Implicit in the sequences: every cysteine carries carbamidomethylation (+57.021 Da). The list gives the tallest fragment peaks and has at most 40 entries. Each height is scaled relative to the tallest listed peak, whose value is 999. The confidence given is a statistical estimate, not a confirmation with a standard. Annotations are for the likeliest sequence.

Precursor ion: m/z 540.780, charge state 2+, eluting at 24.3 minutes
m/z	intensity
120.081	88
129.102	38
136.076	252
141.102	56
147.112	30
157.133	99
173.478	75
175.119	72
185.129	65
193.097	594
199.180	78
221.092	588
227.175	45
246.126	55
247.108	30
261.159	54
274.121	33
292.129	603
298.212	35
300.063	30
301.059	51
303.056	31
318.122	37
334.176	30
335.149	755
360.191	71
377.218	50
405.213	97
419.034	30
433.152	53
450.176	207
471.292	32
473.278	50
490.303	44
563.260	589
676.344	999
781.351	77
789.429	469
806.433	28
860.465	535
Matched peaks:
- 175.119: y1
- 335.149: y2
- 450.176: y3
- 563.260: y4
- 676.344: y5
- 789.429: y6
- 860.465: y7
- 221.092: b2
- 292.129: b3
- 405.213: b4
- 318.122: y2-NH3
- 433.152: y3-NH3
- 274.121: b3-H2O
- 193.097: a2
- 377.218: a4
- 157.133: internal-AL-CO
- 185.129: internal-AL
- 199.180: internal-LL-CO
- 227.175: internal-LL
- 298.212: internal-ALL
- 136.076: imm Y
Proposed sequence: GYALLIDCR
Chance of being right: 0.99
Mods: only the fixed ones
Elemental formula: C47H77N13O14S
Monoisotopic mass: 1079.5434 Da
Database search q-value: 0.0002
Protein: Galactokinase (Galk1, Q9R0N0)
Organism: Mus musculus
Observed mass: 1079.545 Da
Order not fixed by the main ion series: G1-Y2

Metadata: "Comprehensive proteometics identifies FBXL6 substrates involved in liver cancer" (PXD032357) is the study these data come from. The biological source of the sample is Mus musculus. The enzyme used for digestion was trypsin. Instrument: Orbitrap Fusion; fragmentation: HCD.